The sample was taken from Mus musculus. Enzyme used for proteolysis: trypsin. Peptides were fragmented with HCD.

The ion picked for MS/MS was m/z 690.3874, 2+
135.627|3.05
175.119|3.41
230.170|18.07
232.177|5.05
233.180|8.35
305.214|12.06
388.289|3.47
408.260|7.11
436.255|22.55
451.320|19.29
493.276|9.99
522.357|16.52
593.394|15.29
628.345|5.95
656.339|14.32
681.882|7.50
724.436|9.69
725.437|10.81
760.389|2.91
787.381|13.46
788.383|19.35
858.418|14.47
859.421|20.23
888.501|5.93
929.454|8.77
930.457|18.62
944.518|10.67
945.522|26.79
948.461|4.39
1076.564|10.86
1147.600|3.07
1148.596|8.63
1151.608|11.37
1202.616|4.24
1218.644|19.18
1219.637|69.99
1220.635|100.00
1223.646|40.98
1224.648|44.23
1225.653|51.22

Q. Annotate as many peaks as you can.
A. [(451.320, "y1"), (522.357, "y2"), (593.394, "y3"), (724.436, "y4"), (944.518, "y6"), (436.255, "b1"), (493.276, "b2"), (656.339, "b3"), (787.381, "b4"), (858.418, "b5"), (929.454, "b6"), (408.260, "a1"), (628.345, "a3"), (305.214, "cleaved tag")]

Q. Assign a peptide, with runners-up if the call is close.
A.
1. [TMTpro]-MGYMAAK[TMTpro]	0.99

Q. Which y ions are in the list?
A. y1, y2, y3, y4 and y6.

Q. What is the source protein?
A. Heat shock protein HSP 90-alpha (Hsp90aa1, P07901), residues 626 to 632.